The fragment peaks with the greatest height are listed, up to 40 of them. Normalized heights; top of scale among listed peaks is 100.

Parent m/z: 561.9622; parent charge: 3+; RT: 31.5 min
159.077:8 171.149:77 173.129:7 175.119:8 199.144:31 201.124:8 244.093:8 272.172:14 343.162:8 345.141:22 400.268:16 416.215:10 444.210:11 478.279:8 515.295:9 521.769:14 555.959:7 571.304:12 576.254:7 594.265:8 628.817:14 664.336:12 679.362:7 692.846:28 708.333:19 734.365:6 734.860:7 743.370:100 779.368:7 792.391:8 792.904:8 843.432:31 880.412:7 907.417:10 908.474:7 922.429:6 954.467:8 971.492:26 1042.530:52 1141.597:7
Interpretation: VVTGADVAQVNDDKPR (prob. 0.99)
PTMs: none
Formula: C70H118N22O26
Calculated mass: 1682.8588 Da
Error: +3.6 ppm
Share of listed intensity explained: 83%
Backbone bonds with an ion: 13 of 15
Residues the ladder does not order: V10-D12
Fragment ions: int TG = 159.08 | a2 = 171.15 | int VT-CO = 173.13 | y1 = 175.12 | b2 = 199.14 | int VT = 201.12 | int GAD = 244.09 | y2 = 272.17 | int GADV = 343.16 | int TGAD = 345.14 | y3 = 400.27 | y4 = 515.30 | y9^2 = 521.77 | precursor-H2O^3 = 555.96 | y10^2 = 571.30 | y11^2 = 628.82 | y12^2 = 664.34 | y13^2 = 692.85 | y14-H2O^2 = 734.37 | y14-NH3^2 = 734.86 | y14^2 = 743.37 | y15^2 = 792.90 | y7 = 843.43 | y8-NH3 = 954.47 | y8 = 971.49 | y9 = 1042.53 | y10 = 1141.60

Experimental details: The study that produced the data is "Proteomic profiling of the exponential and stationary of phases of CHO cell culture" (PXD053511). Sample: Cricetulus griseus. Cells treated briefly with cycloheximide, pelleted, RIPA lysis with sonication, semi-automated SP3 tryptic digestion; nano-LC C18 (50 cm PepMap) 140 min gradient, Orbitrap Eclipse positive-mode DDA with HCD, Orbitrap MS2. Proteolysis was carried out with trypsin. Instrument: Orbitrap Eclipse (fragmentation by HCD).